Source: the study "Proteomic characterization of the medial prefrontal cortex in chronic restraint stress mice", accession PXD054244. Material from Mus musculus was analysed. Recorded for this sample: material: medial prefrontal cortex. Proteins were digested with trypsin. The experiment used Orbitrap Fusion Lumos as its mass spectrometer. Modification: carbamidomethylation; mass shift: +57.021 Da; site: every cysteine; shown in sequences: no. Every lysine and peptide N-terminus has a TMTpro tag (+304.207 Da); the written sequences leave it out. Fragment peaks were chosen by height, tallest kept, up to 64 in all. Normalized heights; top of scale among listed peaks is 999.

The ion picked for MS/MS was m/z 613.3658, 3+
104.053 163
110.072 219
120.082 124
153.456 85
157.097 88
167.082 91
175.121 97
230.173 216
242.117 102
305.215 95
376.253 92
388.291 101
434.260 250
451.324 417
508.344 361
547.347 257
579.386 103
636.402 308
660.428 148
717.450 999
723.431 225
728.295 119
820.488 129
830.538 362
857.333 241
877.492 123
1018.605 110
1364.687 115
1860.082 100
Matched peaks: 451.324 -> y1, 508.344 -> y2, 579.386 -> y3, 636.402 -> y4, 723.431 -> y5, 820.488 -> y6, 877.492 -> y7, 434.260 -> b1, 547.347 -> b2, 660.428 -> b3, 717.450 -> b4, 830.538 -> b5, 1018.605 -> b7, 242.117 -> GPS internal, 104.053 -> imm(M), 305.215 -> whole tag
Possible sequences: {"ELIGIMGPSGAGK": 0.99}
Molecular formula: C69[13C]14H142N16[15N]4O23S
Share of listed intensity explained: 71%
Protein match: ATP-binding cassette subfamily G member 4 (Abcg4, Q91WA9)
Position in protein: 96-108
Species: Mus musculus
Residues the ladder does not order: none